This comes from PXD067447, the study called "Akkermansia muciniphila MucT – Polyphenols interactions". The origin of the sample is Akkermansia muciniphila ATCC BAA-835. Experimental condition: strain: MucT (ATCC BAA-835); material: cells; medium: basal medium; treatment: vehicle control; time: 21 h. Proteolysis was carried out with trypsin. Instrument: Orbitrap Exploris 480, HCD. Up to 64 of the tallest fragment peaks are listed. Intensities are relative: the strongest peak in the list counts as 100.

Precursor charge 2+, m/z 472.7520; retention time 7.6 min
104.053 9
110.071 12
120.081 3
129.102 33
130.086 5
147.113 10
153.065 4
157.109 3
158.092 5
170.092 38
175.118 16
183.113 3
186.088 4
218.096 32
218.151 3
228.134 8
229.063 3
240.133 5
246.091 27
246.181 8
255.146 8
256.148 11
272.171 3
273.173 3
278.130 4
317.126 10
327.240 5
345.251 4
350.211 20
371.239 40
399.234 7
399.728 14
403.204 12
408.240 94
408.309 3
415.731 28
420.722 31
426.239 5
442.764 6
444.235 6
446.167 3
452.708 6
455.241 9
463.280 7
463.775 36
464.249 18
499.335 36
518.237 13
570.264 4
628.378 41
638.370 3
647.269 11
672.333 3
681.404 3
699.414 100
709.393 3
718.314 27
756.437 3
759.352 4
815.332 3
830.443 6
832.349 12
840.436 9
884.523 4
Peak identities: immonium M (104.053), y1-H2O (157.109), y1-NH3 (158.092), y1 (175.118), a2 (218.096), b2-NH3 (229.063), b2 (246.091), b3 (317.126), y6(2+) (350.211), y3 (371.239), y7(2+) (415.731), b4 (446.167), y4 (499.335), y5 (628.378), y6-H2O (681.404), y6 (699.414)
Potential peptides:
* NMAEKPVR - high
Elemental formula: C39H69N13O12S
Monoisotopic mass: 943.4909 Da
Error: -1.6 ppm
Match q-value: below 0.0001
From protein: Monogalactosyldiacylglycerol synthase (Amuc_0973, B2UQS0)
Residues: 80-87
Organism: Akkermansia muciniphila
Precursor neutral mass: 943.489 Da
Looks chimeric with: LNAEDGGNR [z=2] - b2 (228.134), y4 (403.204), y6 (647.269), y7 (718.314), y8 (832.349)